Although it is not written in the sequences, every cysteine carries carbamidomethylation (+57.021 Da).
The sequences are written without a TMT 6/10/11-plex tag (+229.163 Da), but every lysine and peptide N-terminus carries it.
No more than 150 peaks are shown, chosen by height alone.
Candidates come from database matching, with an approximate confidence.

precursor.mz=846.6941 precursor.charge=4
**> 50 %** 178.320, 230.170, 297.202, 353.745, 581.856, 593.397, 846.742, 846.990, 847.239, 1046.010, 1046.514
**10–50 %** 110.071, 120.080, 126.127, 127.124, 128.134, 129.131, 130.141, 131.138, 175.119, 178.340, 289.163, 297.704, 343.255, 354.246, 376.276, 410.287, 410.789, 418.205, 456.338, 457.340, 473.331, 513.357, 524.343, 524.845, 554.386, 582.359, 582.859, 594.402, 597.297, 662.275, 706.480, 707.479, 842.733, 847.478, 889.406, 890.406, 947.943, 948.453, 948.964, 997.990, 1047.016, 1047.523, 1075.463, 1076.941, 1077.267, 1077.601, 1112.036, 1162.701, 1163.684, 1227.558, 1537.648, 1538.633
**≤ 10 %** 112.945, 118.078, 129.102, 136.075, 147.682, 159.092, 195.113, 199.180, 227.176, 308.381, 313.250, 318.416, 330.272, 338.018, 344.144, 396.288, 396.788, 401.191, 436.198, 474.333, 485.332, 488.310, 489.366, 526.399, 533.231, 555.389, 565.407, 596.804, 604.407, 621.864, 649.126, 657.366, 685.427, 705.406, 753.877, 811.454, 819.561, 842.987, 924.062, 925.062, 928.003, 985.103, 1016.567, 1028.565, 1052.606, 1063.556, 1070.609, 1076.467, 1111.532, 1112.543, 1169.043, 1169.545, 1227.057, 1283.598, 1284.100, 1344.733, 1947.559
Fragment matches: 175.119 y1; 289.163 y2; 418.205 y3; 533.231 y4; 662.275 y5; 889.406 y8; 1075.463 y10; 1537.648 y14; 947.943 y15 2+; 1046.010 y17 2+; 1111.532 y18 2+; 1169.043 y19 2+; 343.255 b1; 456.338 b2; 593.397 b3; 297.202 b3 2+; 706.480 b4; 353.745 b4 2+; 819.561 b5; 410.287 b5 2+; 524.343 b7 2+; 1162.701 b8; 581.856 b8 2+; 924.062 b12 2+; 436.198 y8-H2O 2+; 565.407 a3; 199.180 internal LL-CO; 227.176 internal LL; 344.144 internal LDD; 554.386 internal PVK; 685.427 internal MPVK; 110.071 immonium H; 136.075 immonium Y; 230.170 intact tag; 126.127 tag reporter; 127.124 tag reporter; 128.134 tag reporter; 129.131 tag reporter; 130.141 tag reporter; 131.138 tag reporter; 297.704 b3 2+ 13C; 354.246 b4 2+ 13C; 410.789 b5 2+ 13C; 457.340 b2 13C; 524.845 b7 2+ 13C; 555.389 internal PVK 13C; 582.359 b8 2+ 13C; 582.859 b8 2+ 13C2; 594.402 b3 13C; 707.479 b4 13C; 890.406 y8 13C; 948.453 y15 2+ 13C; 1046.514 y17 2+ 13C; 1047.016 y17 2+ 13C2; 1047.523 y17 2+ 13C3; 1076.467 y10 13C; 1169.545 y19 2+ 13C
First choice: LLHLLLDDMPVKPYSDGEGGIEDENR
Reliability: confident, 99%
Mods: only the fixed ones; Calculated monoisotopic mass: 3382.7485 Da; Precursor error: -0.3 ppm; Bonds covered: 17 of 25; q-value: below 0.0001; Protein match: Nuclear pore complex protein Nup205 (NUP205, Q92621); Protein's organism: Homo sapiens; Observed mass: 3382.747 Da

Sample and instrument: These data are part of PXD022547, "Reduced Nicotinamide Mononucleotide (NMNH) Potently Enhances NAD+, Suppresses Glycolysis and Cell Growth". Taxonomy: Homo sapiens. The sample: material: cultured cells. The protease used was trypsin. Instrument and fragmentation method: Orbitrap Fusion Lumos, HCD.